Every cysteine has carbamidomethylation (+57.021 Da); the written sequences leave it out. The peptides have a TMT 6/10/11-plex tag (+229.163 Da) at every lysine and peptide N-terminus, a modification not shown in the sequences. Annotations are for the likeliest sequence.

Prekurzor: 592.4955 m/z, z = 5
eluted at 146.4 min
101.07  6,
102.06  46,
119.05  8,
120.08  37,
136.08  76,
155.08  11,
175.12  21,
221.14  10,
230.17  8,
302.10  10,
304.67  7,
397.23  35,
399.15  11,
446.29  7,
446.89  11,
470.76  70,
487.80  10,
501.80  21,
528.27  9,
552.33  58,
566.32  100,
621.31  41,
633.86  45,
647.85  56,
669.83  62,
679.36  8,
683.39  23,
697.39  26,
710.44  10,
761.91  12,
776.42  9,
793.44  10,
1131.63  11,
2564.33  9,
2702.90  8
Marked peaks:
  175.12 y(1) +R
  501.80 b(6)++
  1131.63 b(7) +E
  566.32 b(7)++
  647.85 b(8)++ +Y
  697.39 b(9)++ +V
  761.91 b(10)++ +E
  793.44 y(7)-H3PO4
  397.23 y(7)-H3PO4++
  470.76 y(8)-H3PO4++
  528.27 y(9)-H3PO4++
  621.31 y(11)-H3PO4++
  669.83 y(12)-H3PO4++
  710.44 b(4)-NH3
  155.08 int PG
  302.10 int GED
  399.15 int PGED
  101.07 imm. Q
  102.06 imm. E
  120.08 imm. F
  136.08 imm. Y
  230.17 cleaved tag
Likeliest peptide: LIRDFQEYVEPGEDFPAS[Phospho]PQRR, 0.90
Share of listed intensity explained: 76% | Observed mass: 2957.441 Da

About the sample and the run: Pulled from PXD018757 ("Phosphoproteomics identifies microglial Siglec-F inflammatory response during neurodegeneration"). Sample species: Mus musculus. Conditions of this sample: method: TMT labelled, phosphopeptide enrichment, LC-MS/MS. Digestion protease: trypsin. How were the ions fragmented? By HCD.